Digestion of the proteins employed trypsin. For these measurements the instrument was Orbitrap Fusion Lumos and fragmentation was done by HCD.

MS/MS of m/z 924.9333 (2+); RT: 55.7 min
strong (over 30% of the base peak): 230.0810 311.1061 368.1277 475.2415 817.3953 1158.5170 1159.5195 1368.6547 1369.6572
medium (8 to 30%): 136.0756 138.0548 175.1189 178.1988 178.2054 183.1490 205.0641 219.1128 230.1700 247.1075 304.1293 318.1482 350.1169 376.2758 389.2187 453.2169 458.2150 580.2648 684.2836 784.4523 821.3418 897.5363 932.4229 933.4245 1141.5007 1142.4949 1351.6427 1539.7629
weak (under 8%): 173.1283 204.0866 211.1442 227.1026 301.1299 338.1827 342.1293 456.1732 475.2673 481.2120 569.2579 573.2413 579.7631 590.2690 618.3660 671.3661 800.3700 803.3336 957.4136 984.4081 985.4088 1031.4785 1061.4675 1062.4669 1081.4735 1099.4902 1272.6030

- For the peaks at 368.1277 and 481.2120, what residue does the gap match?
  The step is 113.0843; leucine or isoleucine (L/I) has residue mass 113.0841 and matches it.

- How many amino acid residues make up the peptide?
  The peptide has 15 residues.

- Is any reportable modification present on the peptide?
  Yes, modified as follows: oxidation on M2.

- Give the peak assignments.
  175.1189 y1, 338.1827 y2, 475.2415 y3, 590.2690 y4, 817.3953 y6, 932.4229 y7, 1061.4675 y8, 1158.5170 y9, 579.7631 y9++, 1368.6547 y11, 311.1061 b2, 368.1277 b3, 481.2120 b4, 458.2150 y3-NH3, 573.2413 y4-NH3, 800.3700 y6-NH3, 1141.5007 y9-NH3, 247.1075 b2-CH4SO, 304.1293 b3-CH4SO, 350.1169 b3-H2O, 453.2169 a4, 183.1490 internal-LP-CO, 205.0641 internal-M[+15.9949]G, 211.1442 internal-LP, 227.1026 internal-PE, 301.1299 internal-HY, 318.1482 internal-M[+15.9949]GL, 342.1293 internal-PED, 456.1732 internal-PEDN, 569.2579 internal-PEDNL, 684.2836 internal-PEDNLD, 136.0756 imm(Y), 933.4245 y7 13C, 1062.4669 y8 13C, 1142.4949 y9-NH3 13C, 1159.5195 y9 13C

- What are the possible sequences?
  YM[+15.9949]GLPIPEDNLDHYR
Est. probability: 99%

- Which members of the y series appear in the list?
  y1, y2, y3, y4, y6, y7, y8, y9 and y11.

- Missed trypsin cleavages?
  None present.

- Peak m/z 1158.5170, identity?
  The ion observed at m/z 1158.5170 is y9. It represents the last 9 residues (PEDNLDHYR), charge 1+.